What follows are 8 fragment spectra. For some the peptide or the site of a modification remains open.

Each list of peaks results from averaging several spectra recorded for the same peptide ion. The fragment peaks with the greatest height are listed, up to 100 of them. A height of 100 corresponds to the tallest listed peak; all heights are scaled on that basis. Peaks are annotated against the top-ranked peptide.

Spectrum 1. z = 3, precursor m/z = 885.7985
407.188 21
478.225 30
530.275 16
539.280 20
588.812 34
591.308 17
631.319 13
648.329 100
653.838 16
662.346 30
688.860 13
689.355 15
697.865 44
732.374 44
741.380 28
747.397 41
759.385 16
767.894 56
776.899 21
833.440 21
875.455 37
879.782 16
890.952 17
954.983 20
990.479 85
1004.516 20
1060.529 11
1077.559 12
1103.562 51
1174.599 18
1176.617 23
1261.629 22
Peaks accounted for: 407.188 [y3]; 478.225 [y4]; 591.308 [y5]; 648.329 [y6]; 747.397 [y7]; 875.455 [y8]; 990.479 [y9]; 1103.562 [y10]; 1174.599 [y11]; 1261.629 [y12]; 631.319 [y12^2]; 1077.559 [b10]; 539.280 [b10^2]; 1176.617 [b11]; 588.812 [b11^2]; 662.346 [b12^2]; 697.865 [b13^2]; 741.380 [b14^2]; 776.899 [b15^2]; 833.440 [b16^2]; 890.952 [b17^2]; 954.983 [b18^2]; 1004.516 [b19^2]; 732.374 [b7-H2O]; 1060.529 [b10-NH3]; 530.275 [b10-H2O^2]; 653.838 [b12-NH3^2]; 688.860 [b13-H2O^2]; 689.355 [b13-NH3^2]; 767.894 [b15-H2O^2]; 879.782 [prec-H2O^3]
Ranked matches:
  QLVSQGHVLDVFASALDQVGLAEMK (99%)
Matched intensity: 98%

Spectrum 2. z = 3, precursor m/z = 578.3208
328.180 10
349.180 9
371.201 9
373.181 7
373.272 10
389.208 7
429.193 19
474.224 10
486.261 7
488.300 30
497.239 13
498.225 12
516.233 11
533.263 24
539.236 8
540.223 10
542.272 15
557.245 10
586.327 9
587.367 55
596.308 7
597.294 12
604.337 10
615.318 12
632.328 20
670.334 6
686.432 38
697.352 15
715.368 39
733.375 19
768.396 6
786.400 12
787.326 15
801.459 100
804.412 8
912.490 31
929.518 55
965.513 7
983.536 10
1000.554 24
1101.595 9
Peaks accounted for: 373.272 [y3]; 488.300 [y4]; 587.367 [y5]; 686.432 [y6]; 801.459 [y7]; 929.518 [y8]; 1000.554 [y9]; 1101.595 [y10]; 389.208 [b3]; 533.263 [b5]; 632.328 [b6]; 733.375 [b7]; 804.412 [b8]; 912.490 [y8-NH3]; 371.201 [b3-H2O]; 516.233 [b5-NH3]; 715.368 [b7-H2O]; 786.400 [b8-H2O]; 604.337 [a6]; 328.180 [internal VDI]; 429.193 [internal DVVD]
Ranked matches:
  QIFGSVTAQDVVDIIK (99%)
Matched intensity: 73%

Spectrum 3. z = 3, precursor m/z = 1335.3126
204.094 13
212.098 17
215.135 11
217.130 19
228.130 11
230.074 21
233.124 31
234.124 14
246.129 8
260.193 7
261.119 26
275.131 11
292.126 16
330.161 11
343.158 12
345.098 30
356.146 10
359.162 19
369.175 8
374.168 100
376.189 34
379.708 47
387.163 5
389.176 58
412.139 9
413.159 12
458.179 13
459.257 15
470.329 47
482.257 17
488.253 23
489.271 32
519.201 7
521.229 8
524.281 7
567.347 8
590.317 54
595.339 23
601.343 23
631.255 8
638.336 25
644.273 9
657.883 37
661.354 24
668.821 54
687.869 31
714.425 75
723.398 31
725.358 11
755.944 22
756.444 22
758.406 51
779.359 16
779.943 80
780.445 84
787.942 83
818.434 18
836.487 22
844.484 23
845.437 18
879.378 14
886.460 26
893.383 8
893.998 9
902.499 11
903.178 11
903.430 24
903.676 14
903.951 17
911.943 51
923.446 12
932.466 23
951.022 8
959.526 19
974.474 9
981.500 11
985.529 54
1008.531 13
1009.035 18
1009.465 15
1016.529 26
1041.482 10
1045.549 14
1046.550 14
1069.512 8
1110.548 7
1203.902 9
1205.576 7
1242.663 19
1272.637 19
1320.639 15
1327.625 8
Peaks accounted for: 260.193 [y2]; 470.329 [y4]; 818.434 [y7]; 981.500 [y8]; 1110.548 [y9]; 668.821 [y11^2]; 725.358 [y12^2]; 911.943 [y15^2]; 1046.550 [y9-CH4SO]; 1272.637 [y11-CH4SO]; 903.430 [y15-NH3^2]; 369.175 [b3-NH3]; 482.257 [b4-NH3]; 595.339 [b5-NH3]; 723.398 [b6-NH3]; 886.460 [b7-NH3]; 985.529 [b8-NH3]; 1242.663 [b11-NH3]; 923.446 [b16-NH3^2]; 1009.465 [b18-NH3^2]; 330.161 [internal TVE]; 356.146 [internal PEE]; 374.168 [internal PFE]; 519.201 [internal PEEY]; 521.229 [internal FPFE]
Ranked matches:
  QKELLQYVGTVEEDMVDGFPFEIPEEYSNM[Oxidation]PLLK (60%)

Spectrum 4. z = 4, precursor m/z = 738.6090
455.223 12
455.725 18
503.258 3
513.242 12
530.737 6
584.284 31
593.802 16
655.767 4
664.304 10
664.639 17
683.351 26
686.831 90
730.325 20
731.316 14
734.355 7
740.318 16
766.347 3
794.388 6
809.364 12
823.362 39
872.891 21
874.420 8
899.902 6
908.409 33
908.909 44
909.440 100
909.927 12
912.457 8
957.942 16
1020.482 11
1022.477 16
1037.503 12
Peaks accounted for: 513.242 [y4]; 584.284 [y5]; 683.351 [y6]; 909.440 [y8]; 455.223 [y8^2]; 1037.503 [y9]; 912.457 [y24^3]; 530.737 [b9^2]; 730.325 [b13^2]; 823.362 [b14^2]; 872.891 [b15^2]; 908.409 [b16^2]; 957.942 [b17^2]; 1020.482 [y9-NH3]; 899.902 [b16-NH3^2]; 734.355 [prec-NH3^4]; 908.909 [b16^2 iso1]
Ranked matches:
  SEQNVHVEHVDGQWVAVQPEVANSHR (90%)
Matched intensity: 62%

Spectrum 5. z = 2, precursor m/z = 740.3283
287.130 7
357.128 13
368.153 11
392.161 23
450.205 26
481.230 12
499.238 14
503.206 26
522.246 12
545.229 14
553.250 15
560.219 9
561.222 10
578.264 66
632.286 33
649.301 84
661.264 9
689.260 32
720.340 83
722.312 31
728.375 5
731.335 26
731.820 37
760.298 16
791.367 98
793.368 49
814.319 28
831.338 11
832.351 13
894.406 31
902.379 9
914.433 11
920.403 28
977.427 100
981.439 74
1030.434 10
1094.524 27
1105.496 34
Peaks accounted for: 450.205 [y4]; 578.264 [y6]; 649.301 [y7]; 720.340 [y8]; 791.367 [y9]; 920.403 [y10]; 977.427 [y11]; 1105.496 [y12]; 553.250 [y12^2]; 632.286 [y14^2]; 503.206 [b5]; 560.219 [b6]; 689.260 [b7]; 760.298 [b8]; 831.338 [b9]; 902.379 [b10]; 1030.434 [b12]; 561.222 [y6-NH3]; 357.128 [b4-H2O]; 814.319 [b9-NH3]; 661.264 [a7]; 731.335 [prec-H2O^2]; 731.820 [prec-NH3^2]; 287.130 [internal SAQ]
Ranked matches:
  SESAQGEAAAGAM[Oxidation]AGR (99%)
Matched intensity: 71%

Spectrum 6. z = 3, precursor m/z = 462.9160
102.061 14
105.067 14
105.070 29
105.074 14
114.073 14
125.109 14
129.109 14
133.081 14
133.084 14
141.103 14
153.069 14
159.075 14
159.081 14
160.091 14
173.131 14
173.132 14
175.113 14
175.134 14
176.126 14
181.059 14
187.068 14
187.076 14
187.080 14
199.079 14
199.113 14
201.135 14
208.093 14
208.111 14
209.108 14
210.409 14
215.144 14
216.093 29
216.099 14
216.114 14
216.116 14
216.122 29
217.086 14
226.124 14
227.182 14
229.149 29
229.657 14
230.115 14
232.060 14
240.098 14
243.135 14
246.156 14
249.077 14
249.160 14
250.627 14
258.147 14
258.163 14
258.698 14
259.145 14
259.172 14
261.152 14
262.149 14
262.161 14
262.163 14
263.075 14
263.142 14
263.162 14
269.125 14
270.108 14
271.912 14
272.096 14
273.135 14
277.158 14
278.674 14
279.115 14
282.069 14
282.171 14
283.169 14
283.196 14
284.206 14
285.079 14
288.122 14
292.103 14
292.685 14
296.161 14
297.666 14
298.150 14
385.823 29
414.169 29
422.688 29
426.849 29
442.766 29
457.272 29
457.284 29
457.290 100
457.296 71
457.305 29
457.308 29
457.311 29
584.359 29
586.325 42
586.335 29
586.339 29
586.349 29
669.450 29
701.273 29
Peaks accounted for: 175.113 [y1]; 457.290 [y4]; 229.149 [y4^2]; 278.674 [y5^2]; 669.450 [y6]; 442.766 [y9^2]; 586.325 [y12^2]; 216.099 [b2]; 414.169 [b4-H2O]; 701.273 [b8-NH3]
Ranked matches:
  SQESAGSALVPGKR (90%)
Matched intensity: 18%

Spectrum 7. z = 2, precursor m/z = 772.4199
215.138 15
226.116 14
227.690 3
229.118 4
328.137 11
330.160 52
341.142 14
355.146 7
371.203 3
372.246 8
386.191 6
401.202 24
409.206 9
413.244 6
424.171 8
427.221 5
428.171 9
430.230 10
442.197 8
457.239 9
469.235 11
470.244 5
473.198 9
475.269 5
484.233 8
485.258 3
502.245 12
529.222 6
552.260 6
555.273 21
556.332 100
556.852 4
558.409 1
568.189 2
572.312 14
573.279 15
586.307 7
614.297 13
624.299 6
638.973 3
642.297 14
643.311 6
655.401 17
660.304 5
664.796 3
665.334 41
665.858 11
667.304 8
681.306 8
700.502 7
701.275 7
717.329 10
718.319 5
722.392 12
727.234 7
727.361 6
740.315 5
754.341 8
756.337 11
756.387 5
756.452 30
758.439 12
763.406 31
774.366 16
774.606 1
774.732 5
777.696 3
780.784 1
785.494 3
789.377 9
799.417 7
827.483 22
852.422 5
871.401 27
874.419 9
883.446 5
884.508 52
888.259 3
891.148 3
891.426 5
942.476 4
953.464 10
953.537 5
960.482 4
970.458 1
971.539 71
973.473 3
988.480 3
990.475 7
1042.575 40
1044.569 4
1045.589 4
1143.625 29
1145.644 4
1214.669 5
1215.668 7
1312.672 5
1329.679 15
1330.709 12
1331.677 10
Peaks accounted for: 372.246 [y3]; 556.332 [y5]; 655.401 [y6]; 756.452 [y7]; 827.483 [y8]; 884.508 [y9]; 971.539 [y10]; 1042.575 [y11]; 1143.625 [y12]; 572.312 [y12^2]; 1214.669 [y13]; 1329.679 [y14]; 665.334 [y14^2]; 215.138 [b2]; 330.160 [b3]; 401.202 [b4]; 502.245 [b5]; 573.279 [b6]; 660.304 [b7]; 717.329 [b8]; 988.480 [b11]; 953.537 [y10-H2O]; 1312.672 [y14-NH3]; 484.233 [b5-H2O]; 555.273 [b6-H2O]; 642.297 [b7-H2O]; 871.401 [b10-H2O]; 970.458 [b11-H2O]; 960.482 [a11]; 763.406 [prec-H2O^2]; 229.118 [internal ID]; 643.311 [b7-H2O iso1]; 1215.668 [y13 iso1]
Ranked matches:
  TIDATASGATVPSKPK (99%)
Matched intensity: 61%

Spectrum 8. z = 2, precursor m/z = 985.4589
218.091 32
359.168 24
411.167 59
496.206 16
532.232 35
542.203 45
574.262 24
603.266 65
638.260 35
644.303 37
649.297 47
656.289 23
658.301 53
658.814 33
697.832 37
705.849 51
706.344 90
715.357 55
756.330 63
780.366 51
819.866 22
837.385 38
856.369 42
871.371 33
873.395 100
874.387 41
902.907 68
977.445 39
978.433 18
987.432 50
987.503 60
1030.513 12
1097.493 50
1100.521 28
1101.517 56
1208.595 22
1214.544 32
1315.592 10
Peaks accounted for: 411.167 [y3]; 542.203 [y4]; 756.330 [y6]; 1097.493 [y9]; 532.232 [b6]; 603.266 [b7]; 873.395 [b10]; 987.432 [b11]; 1100.521 [b12]; 1214.544 [b13]; 1315.592 [b14]; 638.260 [y5-NH3]; 856.369 [b10-NH3]; 359.168 [internal LMN]; 874.387 [b10 iso1]
Ranked matches:
  TQSASGAGNVNLNTLMNMF (99%)
Matched intensity: 42%

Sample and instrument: The sample under study is from Zea mays. Peptide fragmentation: CID.